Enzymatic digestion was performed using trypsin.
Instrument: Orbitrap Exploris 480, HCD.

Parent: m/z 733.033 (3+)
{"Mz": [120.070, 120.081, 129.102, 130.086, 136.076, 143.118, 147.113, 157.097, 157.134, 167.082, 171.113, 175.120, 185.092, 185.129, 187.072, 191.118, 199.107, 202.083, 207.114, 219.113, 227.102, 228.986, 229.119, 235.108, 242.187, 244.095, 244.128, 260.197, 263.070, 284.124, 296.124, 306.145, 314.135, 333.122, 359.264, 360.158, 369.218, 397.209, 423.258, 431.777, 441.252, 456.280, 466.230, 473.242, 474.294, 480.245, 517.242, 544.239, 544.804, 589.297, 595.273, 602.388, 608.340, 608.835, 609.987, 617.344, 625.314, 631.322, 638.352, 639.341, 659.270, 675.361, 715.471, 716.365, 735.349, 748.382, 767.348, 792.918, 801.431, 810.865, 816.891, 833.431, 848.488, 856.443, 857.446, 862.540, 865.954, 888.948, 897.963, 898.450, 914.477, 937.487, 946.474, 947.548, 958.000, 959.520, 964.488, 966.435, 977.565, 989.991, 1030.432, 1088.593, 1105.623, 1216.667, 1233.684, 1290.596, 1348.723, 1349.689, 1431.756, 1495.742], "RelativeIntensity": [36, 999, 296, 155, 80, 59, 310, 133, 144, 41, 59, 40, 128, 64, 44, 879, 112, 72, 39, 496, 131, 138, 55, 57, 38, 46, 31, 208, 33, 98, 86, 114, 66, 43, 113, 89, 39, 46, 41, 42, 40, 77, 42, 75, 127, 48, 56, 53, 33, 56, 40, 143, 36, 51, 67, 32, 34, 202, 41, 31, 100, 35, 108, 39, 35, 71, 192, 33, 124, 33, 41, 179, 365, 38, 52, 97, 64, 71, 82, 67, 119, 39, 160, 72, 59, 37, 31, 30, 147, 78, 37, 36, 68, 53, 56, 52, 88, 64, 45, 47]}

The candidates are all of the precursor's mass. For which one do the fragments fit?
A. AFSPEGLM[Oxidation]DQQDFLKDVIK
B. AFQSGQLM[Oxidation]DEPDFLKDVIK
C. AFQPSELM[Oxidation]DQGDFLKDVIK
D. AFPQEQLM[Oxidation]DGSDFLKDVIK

A, i.e. AFSPEGLM[Oxidation]DQQDFLKDVIK. Matched b and y ions by option: 21 for A, 11 for B, 12 for C and 11 for D.

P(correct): 99%
Marked peaks: 147.113 y1, 260.197 y2, 359.264 y3, 474.294 y4, 602.388 y5, 715.471 y6, 862.540 y7, 431.777 y7(2+), 977.565 y8, 1105.623 y9, 1233.684 y10, 617.344 y10(2+), 1348.723 y11, 1495.742 y12, 748.382 y12(2+), 833.431 y14(2+), 897.963 y15(2+), 946.474 y16(2+), 631.322 y16(3+), 989.991 y17(2+), 219.113 b2, 306.145 b3, 129.102 y1-H2O, 130.086 y1-NH3, 242.187 y2-H2O, 456.280 y4-H2O, 423.258 y7-NH3(2+), 1088.593 y9-NH3, 544.804 y9-NH3(2+), 1216.667 y10-NH3, 608.340 y10-H2O(2+), 608.835 y10-NH3(2+), 1431.756 y12-CH4SO, 801.431 y14-CH4SO(2+), 865.954 y15-CH4SO(2+), 888.948 y15-H2O(2+), 914.477 y16-CH4SO(2+), 958.000 y17-CH4SO(2+), 191.118 a2, 143.118 internal-GL-CO, 157.097 internal-SP-CO, 167.082 internal-SP-H2O, 171.113 internal-GL, 185.092 internal-SP, 187.072 internal-EG, 199.107 internal-PE-CO, 207.114 internal-FS-CO, 227.102 internal-PE, 235.108 internal-FS, 244.095 internal-DQ, 244.128 internal-KD, 263.070 internal-M[Oxidation]D, 284.124 internal-PEG, 296.124 internal-SPE-H2O, 314.135 internal-SPE, 397.209 internal-PEGL, 659.270 internal-PEGLM[Oxidation]D, 120.081 F immonium